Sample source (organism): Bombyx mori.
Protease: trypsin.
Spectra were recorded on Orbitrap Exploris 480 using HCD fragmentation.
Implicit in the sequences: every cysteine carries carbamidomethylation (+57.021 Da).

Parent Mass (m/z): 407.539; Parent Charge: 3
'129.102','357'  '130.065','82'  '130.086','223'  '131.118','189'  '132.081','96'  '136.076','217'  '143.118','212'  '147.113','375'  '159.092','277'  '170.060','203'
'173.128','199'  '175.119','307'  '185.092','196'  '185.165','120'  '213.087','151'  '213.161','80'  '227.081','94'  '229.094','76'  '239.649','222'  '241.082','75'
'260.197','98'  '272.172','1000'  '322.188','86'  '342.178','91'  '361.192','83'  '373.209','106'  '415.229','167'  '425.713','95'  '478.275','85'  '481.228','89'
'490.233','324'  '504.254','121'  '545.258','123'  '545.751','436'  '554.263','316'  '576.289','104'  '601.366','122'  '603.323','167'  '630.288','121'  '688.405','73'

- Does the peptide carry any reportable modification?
  No, there is none to report.

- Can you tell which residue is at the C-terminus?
  Arginine [R].

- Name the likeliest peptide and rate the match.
  LQEEQDRFR
Assignment confidence: very high

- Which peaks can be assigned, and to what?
  175.119 y1; 322.188 y2; 239.649 y3^2; 361.192 y5^2; 425.713 y6^2; 490.233 y7^2; 554.263 y8^2; 576.289 y4-NH3; 481.228 y7-H2O^2; 545.258 y8-H2O^2; 545.751 y8-NH3^2

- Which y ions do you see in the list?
  y1, y2, y3, y5, y6, y7 and y8.